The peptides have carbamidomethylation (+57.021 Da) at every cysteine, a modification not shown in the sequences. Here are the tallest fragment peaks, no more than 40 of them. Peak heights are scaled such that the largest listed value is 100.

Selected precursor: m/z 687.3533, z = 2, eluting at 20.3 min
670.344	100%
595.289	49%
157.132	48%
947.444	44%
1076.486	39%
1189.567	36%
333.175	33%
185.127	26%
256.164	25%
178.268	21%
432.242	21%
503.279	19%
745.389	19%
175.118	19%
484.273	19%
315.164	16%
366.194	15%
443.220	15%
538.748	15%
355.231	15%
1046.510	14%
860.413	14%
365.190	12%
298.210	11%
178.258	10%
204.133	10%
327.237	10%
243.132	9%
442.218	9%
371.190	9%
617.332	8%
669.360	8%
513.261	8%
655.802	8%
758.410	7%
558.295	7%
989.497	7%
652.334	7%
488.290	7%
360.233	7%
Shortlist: {"AILESDQEQGRK": 0.99}
Modifications: none | Formula: C56H96N18O22 | Theoretical neutral mass: 1372.6947 Da | Precursor mass error: -1.9 ppm | Explained intensity: 43% | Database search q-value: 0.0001 | From protein: Secernin 1 (A0A096MSI2) | Location: 422-433 | Observed mass: 1372.692 Da | Order taken from the database: A1-I2, G10-K12
Labelled peaks:
m/z 157.13: a2
m/z 185.13: b2
m/z 243.13: internal LE
m/z 298.21: b3
m/z 360.23: y3
m/z 488.29: y4
m/z 538.75: y9²⁺
m/z 595.29: y10²⁺
m/z 617.33: y5
m/z 745.39: y6
m/z 860.41: y7
m/z 947.44: y8
m/z 1076.49: y9
m/z 1189.57: y10

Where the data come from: The sample: organism: Papio (baboon). Protein cleavage by trypsin. Instrument and fragmentation method: Orbitrap Fusion Lumos, HCD.